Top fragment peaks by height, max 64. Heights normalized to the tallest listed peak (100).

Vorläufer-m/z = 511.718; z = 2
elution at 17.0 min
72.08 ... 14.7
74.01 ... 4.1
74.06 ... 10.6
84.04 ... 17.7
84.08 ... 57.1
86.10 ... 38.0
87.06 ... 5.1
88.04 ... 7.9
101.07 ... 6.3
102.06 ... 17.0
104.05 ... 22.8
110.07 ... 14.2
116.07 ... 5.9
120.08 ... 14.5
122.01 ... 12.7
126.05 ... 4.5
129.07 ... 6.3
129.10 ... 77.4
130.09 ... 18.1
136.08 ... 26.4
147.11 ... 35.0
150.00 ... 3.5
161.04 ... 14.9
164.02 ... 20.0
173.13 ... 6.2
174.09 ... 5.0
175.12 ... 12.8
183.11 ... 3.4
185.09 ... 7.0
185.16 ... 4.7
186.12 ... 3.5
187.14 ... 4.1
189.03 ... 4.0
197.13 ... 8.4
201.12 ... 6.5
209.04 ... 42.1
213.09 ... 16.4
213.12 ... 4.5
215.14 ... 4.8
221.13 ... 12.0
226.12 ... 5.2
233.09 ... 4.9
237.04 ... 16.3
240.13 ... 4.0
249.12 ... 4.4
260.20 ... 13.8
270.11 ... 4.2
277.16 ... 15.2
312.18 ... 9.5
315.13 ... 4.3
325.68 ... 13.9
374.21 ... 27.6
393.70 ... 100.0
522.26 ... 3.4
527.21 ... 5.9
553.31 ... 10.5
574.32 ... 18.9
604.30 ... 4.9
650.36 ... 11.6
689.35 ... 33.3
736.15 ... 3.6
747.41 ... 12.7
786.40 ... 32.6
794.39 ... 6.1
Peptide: C[+45.9877]SPDGQELK
Reliability: firm, 99%
PTMs: methylthio (MMTS) blocking on C1
Molecular formula: C40H67N11O16S2
Calculated mass: 1021.4209 Da
Explained intensity: 58%
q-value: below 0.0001
Precursor neutral mass: 1021.421 Da
Fragment assignments: 84.04 = imm E-H2O, 84.08 = imm K-NH3, 86.10 = imm L/I, 88.04 = imm D, 101.07 = imm Q, 102.06 = imm E, 122.01 = a1, 129.10 = y1-H2O, 130.09 = y1-NH3, 147.11 = y1, 209.04 = a2, 237.04 = b2, 260.20 = y2, 270.11 = int(PDG), 315.13 = int(GQE), 393.70 = y7++, 527.21 = int(PDGQE), 574.32 = y5, 689.35 = y6, 786.40 = y7

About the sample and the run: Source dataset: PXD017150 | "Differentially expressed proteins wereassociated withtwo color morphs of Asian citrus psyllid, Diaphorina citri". Sample organism: Diaphorina citri. Whole psyllids cryoground, TCA/acetone precipitation, urea/TEAB resuspension, DTT reduction, MMTS alkylation, trypsin digestion, MCX SPE cleanup; LC-MS/MS on a Q Exactive. The proteins were cleaved with trypsin. Tandem mass spectra were obtained on Q Exactive.